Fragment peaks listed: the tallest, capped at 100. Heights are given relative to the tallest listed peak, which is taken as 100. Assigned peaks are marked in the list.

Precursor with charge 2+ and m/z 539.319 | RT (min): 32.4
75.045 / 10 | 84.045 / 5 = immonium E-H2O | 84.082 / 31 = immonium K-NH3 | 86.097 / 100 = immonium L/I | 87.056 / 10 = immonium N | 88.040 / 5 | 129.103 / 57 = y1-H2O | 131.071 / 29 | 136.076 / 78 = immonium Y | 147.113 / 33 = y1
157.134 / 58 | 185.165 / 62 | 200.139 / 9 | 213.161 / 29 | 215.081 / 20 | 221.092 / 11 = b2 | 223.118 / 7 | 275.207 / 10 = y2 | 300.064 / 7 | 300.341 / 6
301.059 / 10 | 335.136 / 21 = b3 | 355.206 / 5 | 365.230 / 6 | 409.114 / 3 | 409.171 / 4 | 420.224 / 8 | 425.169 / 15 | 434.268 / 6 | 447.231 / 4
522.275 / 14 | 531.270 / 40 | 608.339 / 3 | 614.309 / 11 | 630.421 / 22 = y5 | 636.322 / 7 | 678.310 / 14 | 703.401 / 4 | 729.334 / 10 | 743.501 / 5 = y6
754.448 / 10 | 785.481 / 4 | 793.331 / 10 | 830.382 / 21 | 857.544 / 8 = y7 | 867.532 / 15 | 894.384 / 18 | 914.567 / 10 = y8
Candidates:
#1 YGNILLEKK [99%]
Explained intensity: 45% | Bonds covered: 6 of 8 | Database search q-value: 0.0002 | Source protein: Inner membrane complex protein (PF3D7_1345600, A0A5K1K8Y1) | Position in protein: 280-288 | Species: Plasmodium falciparum | Precursor neutral mass: 1076.623 Da | Residues whose order the peaks leave open: L5-E7

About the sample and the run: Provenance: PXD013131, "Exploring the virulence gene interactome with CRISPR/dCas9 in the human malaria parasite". In terms of species, the sample is from Plasmodium falciparum 3D7. Recorded for this sample: strain: 3D7. For digestion, trypsin was used. Instrument and fragmentation method: Q Exactive HF-X, HCD.